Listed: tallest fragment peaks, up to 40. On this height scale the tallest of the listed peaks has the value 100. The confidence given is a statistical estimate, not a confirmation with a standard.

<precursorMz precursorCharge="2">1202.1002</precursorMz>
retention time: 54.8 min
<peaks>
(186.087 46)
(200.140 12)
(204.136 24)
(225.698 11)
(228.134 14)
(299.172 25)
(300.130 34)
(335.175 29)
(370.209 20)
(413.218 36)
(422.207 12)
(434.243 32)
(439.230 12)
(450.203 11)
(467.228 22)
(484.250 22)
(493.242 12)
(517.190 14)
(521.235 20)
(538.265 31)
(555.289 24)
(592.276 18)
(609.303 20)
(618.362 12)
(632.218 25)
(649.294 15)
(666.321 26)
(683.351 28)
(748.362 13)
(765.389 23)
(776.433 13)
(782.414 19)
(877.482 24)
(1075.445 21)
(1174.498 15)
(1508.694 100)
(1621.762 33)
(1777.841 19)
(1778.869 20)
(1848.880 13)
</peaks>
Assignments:
y14	1508.694
b2	186.087
b4	413.218
b3	300.130
y15	1621.762
y4	434.243
b6-NH3	538.265
y3	335.175
b8	683.351
b8-NH3	666.321
internal PMC[Carbamidomethyl]QD	632.218
internal ANI	299.172
b6	555.289
y9	877.482
y2	204.136
b9-NH3	765.389
b5	484.250
b5-NH3	467.228
b7-NH3	609.303
internal ANIA	370.209
y17	1777.841
b9	782.414
internal PMC[Carbamidomethyl]Q	517.190
internal NI	228.134
y8	776.433
y18	1848.880
internal NI-CO	200.140
y6	618.362
Proposed sequence: NANIAAAGVLPMC[Carbamidomethyl]QDTGTAIVMGK (almost certain)
Mods: carbamidomethylation on C13; Mass error: +4.3 ppm; Share of listed intensity explained: 80%; Bonds covered: 15 of 23; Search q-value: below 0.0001; Source protein: Fumarate hydratase class I (OGH68_23660, A0ABY6IAZ1); Neutral mass: 2402.186 Da

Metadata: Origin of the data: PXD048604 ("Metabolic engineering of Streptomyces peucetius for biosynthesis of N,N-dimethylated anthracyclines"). The sample material stems from Streptomyces peucetius subsp. caesius. Enzymatic digestion was performed using trypsin. Setup: Q Exactive HF, HCD.